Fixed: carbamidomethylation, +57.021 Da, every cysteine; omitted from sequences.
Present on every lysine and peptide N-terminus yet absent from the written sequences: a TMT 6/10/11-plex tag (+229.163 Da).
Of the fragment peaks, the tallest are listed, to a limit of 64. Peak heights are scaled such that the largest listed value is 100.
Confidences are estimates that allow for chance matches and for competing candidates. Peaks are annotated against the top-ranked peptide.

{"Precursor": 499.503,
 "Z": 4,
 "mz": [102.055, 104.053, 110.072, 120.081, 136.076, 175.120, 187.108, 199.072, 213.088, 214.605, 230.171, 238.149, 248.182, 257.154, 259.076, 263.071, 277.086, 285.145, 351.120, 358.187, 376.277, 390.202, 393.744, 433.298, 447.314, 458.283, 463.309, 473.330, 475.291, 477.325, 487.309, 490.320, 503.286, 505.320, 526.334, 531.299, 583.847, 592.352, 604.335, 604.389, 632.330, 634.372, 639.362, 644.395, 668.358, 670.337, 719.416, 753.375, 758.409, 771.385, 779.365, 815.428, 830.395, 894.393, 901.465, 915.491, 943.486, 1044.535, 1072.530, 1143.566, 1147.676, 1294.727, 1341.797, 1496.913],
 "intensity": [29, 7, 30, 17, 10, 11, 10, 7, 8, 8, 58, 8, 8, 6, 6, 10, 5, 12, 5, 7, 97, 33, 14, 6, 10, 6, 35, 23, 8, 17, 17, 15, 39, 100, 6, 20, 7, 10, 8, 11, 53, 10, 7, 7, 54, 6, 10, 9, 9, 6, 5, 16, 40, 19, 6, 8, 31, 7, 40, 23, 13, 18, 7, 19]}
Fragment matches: 102.055 imm(E); 104.053 imm(M); 110.072 imm(H); 120.081 imm(F); 230.171 tag ion; 376.277 y1; 463.309 y2; 531.299 b3; 592.352 y3; 668.358 b4; 815.428 b5; 915.491 a6; 943.486 b6; 1044.535 a7; 1072.530 b7; 1143.566 b8
Ranking:
- TAEHFQEAMEESK, secure
Theoretical neutral mass: 1993.9821 Da | Explained intensity: 41% | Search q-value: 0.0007 | Source protein: 45 kDa calcium-binding protein (SDF4, Q9BRK5) | Species: Homo sapiens | Residues whose order the peaks leave open: T1-E3, M9-E10

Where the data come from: Sampled organism(s): Homo sapiens. Enzyme: trypsin. Which instrument? Q Exactive HF-X. Peaks come from MaxQuant's processed lists, in which most multiply charged fragments are given as 1+.